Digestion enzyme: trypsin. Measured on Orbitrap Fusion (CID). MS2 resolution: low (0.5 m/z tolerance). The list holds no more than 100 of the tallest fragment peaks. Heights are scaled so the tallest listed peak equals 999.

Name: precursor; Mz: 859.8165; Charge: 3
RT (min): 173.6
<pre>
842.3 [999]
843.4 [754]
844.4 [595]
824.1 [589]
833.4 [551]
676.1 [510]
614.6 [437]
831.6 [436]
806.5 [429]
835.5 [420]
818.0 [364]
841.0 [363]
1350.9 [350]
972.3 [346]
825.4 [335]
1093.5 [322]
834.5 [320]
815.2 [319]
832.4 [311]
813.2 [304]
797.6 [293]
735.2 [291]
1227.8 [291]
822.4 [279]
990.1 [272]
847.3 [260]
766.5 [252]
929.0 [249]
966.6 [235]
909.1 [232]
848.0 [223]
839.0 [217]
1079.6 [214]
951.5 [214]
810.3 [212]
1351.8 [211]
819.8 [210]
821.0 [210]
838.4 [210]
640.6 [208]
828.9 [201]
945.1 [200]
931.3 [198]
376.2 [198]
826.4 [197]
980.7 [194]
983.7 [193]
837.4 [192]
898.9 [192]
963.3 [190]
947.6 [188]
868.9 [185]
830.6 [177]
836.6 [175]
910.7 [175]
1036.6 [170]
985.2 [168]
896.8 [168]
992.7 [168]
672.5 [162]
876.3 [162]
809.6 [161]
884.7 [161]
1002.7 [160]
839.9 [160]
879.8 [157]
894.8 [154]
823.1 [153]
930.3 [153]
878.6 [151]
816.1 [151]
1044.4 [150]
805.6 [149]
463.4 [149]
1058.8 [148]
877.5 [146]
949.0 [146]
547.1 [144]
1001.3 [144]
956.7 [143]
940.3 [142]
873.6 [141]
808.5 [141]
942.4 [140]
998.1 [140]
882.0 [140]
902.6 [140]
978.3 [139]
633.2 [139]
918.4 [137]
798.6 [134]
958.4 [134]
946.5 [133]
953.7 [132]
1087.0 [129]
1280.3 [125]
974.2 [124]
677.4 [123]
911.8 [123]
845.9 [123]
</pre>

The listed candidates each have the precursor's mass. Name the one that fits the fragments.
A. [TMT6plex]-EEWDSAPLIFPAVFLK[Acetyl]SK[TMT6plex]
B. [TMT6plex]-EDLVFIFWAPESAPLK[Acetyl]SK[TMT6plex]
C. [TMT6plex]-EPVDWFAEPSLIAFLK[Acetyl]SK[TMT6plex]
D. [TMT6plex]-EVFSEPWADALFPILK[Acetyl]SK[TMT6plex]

Best fit: B
Totals of matched b and y ions: 9 for A, 12 for B, 3 for C and 8 for D.

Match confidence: 99%
What each peak is: y1 (376.2); y2 (463.4); y9++ (614.6); y3 (633.2); b9++ (676.1); b5 (833.4); b5 M+1 (834.5); b6 or y14++ (946.5); b7 (1093.5); b9 (1350.9); b9 M+1 (1351.8)